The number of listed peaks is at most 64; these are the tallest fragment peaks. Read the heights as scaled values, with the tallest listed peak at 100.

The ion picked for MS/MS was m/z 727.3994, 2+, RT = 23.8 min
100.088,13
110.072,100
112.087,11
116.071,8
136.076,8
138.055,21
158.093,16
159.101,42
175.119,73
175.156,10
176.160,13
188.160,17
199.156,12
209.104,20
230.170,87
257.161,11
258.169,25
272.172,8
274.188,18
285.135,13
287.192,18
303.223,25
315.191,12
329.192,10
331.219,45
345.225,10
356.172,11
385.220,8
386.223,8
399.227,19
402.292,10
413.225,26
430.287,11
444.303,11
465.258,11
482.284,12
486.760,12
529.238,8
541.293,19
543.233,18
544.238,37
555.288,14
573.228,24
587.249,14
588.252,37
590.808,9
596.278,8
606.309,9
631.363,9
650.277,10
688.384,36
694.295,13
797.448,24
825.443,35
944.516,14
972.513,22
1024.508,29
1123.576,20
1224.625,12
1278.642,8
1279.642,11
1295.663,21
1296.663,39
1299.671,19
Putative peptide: (+229.16)-TVGGSGHFHAVR - confident, 99%
PTMs: a TMT 6/10/11-plex tag on the N-terminus
Molecular formula: C61[13C]4H101N20[15N]O17
Calculated monoisotopic mass: 1452.7789 Da
Precursor mass error: +3.7 ppm
Backbone bonds with an ion: 9 of 11
Source protein: Obscurin (Obscn, A2AAJ9)
Residues: 3208-3219
Species: Mus musculus
Observed mass: 1452.784 Da
Stretches of unproven order: G3-S5
Matched peaks: {"Imm-H": 110.07, "Imm-R-17": 112.09, "y1-17": 158.09, "y1": 175.12, "int HA": 209.10, "cleaved tag": 230.17, "y2-17": 257.16, "y2": 274.19, "int HF": 285.14, "a1": 303.22, "b1": 331.22, "y3": 345.23, "int FHA": 356.17, "a2": 402.29, "b7^2+": 413.23, "b2": 430.29, "y4-17": 465.26, "y4": 482.28, "b8^2+": 486.76, "b9^2+": 555.29, "b10^2+": 590.81, "b5": 631.36, "b6": 688.38, "a7": 797.45, "b7": 825.44, "a8": 944.52, "b8": 972.51, "y10": 1024.51, "y11": 1123.58}

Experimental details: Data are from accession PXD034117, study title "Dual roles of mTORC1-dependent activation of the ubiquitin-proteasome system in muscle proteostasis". The sample was taken from Mus musculus. Sample conditions: material: skeletal muscle. Cleavage enzyme: trypsin. Acquired on Q Exactive HF.